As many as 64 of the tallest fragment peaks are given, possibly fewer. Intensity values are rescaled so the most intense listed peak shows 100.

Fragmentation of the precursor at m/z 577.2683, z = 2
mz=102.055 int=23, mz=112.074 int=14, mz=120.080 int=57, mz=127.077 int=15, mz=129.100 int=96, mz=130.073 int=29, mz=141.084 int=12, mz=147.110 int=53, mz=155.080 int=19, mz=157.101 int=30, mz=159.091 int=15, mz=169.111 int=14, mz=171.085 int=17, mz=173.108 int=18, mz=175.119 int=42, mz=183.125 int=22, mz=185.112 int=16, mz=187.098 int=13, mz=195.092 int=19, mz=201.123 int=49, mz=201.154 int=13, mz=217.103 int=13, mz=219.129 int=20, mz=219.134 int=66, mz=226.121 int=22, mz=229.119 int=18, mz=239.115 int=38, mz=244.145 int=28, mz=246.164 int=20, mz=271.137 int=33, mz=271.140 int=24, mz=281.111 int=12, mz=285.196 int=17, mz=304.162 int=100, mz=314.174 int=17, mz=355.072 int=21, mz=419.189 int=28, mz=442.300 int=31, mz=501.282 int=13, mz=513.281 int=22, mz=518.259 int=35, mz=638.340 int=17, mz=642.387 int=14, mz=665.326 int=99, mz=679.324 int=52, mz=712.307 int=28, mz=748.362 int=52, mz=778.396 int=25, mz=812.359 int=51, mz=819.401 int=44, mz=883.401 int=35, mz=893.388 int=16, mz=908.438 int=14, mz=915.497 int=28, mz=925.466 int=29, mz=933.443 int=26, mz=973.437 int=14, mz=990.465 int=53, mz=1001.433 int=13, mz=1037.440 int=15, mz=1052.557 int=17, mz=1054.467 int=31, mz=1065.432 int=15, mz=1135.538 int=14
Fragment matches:
mz,ion
175.119,y1+ +R
304.162,y2+ +E
419.189,y3+ +D
518.259,y4+ +V
665.326,y5+ +F
812.359,y6+ +M[Oxidation]
883.401,y7+ +A
1054.467,y9+ +GN
271.140,b3+ +VGN
748.362,y6-CH4SO+
819.401,y7-CH4SO+
933.443,y8-CH4SO+
990.465,y9-CH4SO+
1037.440,y9-NH3+
102.055,imm. E
120.080,imm. F
Possible identities:
- VGNAM[Oxidation]FVDER (secure, 99%)
Mods: oxidation on M5; Calculated monoisotopic mass: 1152.5234 Da; Stretches of unproven order: G2-N3

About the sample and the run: Digested with trypsin.